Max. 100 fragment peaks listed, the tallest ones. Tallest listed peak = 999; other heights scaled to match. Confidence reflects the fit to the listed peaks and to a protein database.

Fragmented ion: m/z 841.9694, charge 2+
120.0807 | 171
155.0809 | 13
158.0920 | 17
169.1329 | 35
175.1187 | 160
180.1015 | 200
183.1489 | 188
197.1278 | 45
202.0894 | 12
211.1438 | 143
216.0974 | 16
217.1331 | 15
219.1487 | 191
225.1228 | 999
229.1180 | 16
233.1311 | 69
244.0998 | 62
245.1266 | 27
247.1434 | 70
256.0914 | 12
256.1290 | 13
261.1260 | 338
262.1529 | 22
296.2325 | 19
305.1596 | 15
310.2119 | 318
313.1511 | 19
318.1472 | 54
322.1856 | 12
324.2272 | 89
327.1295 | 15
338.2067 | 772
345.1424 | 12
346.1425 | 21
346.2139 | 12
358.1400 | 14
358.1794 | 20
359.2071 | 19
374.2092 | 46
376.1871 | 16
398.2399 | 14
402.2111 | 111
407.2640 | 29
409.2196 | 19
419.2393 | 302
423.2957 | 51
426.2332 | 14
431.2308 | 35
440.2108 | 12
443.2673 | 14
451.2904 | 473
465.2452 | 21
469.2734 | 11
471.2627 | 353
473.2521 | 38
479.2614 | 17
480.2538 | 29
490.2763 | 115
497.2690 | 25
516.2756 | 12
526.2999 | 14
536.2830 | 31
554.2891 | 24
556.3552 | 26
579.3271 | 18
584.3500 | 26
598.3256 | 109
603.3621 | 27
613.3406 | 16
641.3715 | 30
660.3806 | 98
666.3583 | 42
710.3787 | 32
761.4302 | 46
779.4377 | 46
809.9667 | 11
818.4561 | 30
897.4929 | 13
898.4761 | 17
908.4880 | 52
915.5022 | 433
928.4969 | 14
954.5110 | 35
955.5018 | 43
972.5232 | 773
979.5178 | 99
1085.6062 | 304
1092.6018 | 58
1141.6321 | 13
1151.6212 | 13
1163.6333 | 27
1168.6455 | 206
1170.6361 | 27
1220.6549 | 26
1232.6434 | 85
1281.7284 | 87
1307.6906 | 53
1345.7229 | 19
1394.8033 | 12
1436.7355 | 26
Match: [Formyl]-VPIIM[Oxidation]IGPGTGLAPFR (90%)
Mods: formylation on the N-terminus and oxidation on M5; Error: +1.0 ppm; Share of listed intensity explained: 82%; Backbone bonds with an ion: 14 of 15; Measured neutral mass: 1681.924 Da
Ion assignments: 120.0807 [F immonium] | 155.0809 [internal-GP] | 158.0920 [y1-NH3+] | 175.1187 [y1+] | 183.1489 [internal-PI-CO] | 197.1278 [a2+] | 211.1438 [internal-PI] | 216.0974 [internal-GTG] | 217.1331 [internal-PF-CO] | 225.1228 [b2+] | 233.1311 [internal-IM[Oxidation]-CO] | 245.1266 [internal-PF] | 256.1290 [internal-PGT] | 261.1260 [internal-IM[Oxidation]] | 305.1596 [y2-NH3+] | 310.2119 [a3+] | 313.1511 [internal-GPGT] | 318.1472 [internal-M[Oxidation]IG] | 322.1856 [y2+] | 324.2272 [internal-PII] | 338.2067 [b3+] | 374.2092 [internal-IIM[Oxidation]] | 402.2111 [y3-NH3+] | 419.2393 [y3+] | 423.2957 [a4+] | 426.2332 [internal-PGTGL] | 431.2308 [internal-IM[Oxidation]IG] | 451.2904 [b4+] | 471.2627 [internal-PIIM[Oxidation]] | 473.2521 [y4-NH3+] | 490.2763 [y4+] | 497.2690 [internal-PGTGLA] | 584.3500 [internal-PIIM[Oxidation]I] | 598.3256 [b5+] | 603.3621 [y5+] | 641.3715 [internal-PIIM[Oxidation]IG] | 660.3806 [y6+] | 761.4302 [y7+] | 809.9667 [precursor-CH4SO++] | 818.4561 [y8+] | 897.4929 [y9-H2O+] | 898.4761 [y9-NH3+] | 915.5022 [y9+] | 954.5110 [y10-H2O+] | 955.5018 [y10-NH3+] | 972.5232 [y10+] | 1085.6062 [y11+] | 1168.6455 [y12-CH4SO+] | 1232.6434 [y12+] | 1281.7284 [y13-CH4SO+] | 1345.7229 [y13+] | 1394.8033 [y14-CH4SO+]

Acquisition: Proteins were proteolysed with trypsin. Recorded on Q Exactive.